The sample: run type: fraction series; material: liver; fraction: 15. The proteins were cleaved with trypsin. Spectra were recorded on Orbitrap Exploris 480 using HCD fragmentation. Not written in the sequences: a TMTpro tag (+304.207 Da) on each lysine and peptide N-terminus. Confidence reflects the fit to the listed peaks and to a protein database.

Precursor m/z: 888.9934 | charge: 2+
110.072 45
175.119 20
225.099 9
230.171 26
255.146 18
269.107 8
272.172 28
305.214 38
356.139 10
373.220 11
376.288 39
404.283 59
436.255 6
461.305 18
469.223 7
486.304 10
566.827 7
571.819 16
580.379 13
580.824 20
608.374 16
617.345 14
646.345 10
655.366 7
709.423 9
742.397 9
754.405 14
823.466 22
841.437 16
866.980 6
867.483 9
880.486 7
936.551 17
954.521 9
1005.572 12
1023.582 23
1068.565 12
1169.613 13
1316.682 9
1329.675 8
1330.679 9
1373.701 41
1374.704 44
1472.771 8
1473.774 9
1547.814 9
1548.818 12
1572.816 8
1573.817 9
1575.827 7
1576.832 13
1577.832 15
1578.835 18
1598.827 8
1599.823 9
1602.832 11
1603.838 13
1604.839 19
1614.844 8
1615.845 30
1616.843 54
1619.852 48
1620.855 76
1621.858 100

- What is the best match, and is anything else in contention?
  VGFTNISHMLTPR
Confidence: very high, 99%

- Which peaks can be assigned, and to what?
  110.072	imm. H
175.119	y1
225.099	SH internal
255.146	y2-NH3
269.107	HM internal
272.172	y2
305.214	tag ion
356.139	SHM internal
373.220	y3
376.288	a1
404.283	b1
461.305	b2
469.223	ISHM internal
486.304	y4
571.819	b8-H2O 2+
580.379	a3
580.824	b8 2+
608.374	b3
617.345	y5
646.345	b9 2+
709.423	b4
754.405	y6
823.466	b5
841.437	y7
880.486	precursor-NH3 2+
936.551	b6
954.521	y8
1005.572	b7-H2O
1023.582	b7
1068.565	y9
1169.613	y10
1316.682	y11
1373.701	y12
1374.704	y12 isotope

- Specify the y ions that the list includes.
  y1, y2, y3, y4, y5, y6, y7, y8, y9, y10, y11 and y12.